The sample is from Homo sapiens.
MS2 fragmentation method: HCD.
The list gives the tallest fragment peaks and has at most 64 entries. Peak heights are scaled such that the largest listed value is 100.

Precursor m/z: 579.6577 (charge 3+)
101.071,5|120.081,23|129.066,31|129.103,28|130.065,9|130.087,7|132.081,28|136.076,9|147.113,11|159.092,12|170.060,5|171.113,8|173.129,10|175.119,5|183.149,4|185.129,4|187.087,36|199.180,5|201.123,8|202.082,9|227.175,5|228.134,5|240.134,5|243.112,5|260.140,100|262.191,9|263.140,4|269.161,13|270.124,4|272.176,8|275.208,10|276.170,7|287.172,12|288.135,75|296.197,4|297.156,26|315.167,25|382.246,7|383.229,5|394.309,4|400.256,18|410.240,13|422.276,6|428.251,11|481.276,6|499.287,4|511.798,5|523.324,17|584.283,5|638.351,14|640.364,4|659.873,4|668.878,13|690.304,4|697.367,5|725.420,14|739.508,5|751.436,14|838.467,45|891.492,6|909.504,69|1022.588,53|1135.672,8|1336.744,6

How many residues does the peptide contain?
The peptide has 16 residues.

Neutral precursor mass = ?
The expression (m/z − 1.00728) × 3 evaluates to 1735.951 Da.

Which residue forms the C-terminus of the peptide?
The residue is lysine (K).

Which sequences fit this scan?
TWIGGSILASLDTFKK
Confidence: 0.99
Not ruled out: nothing close

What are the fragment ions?
F immonium = 120.081, y1-H2O+ = 129.103, y1-NH3+ = 130.087, y1+ = 147.113, W immonium = 159.092, int. IG = 171.113, int. SI-CO = 173.129, int. LA = 185.129, int. IL-CO = 199.180, int. SI = 201.123, int. GGS = 202.082, int. IL = 227.175, int. IGG = 228.134, a2+ = 260.140, b2-H2O+ = 270.124, y2+ = 275.208, int. FK = 276.170, b2+ = 288.135, int. IGGS = 315.167, y3+ = 422.276, y9++ = 511.798, y4+ = 523.324, b6-H2O+ = 584.283, y5+ = 638.351, y12++ = 640.364, y13-H2O++ = 659.873, y13++ = 668.878, b7-H2O+ = 697.367, y14++ = 725.420, y6+ = 751.436, y7+ = 838.467, y8-H2O+ = 891.492, y8+ = 909.504, y9+ = 1022.588, y10+ = 1135.672, y13+ = 1336.744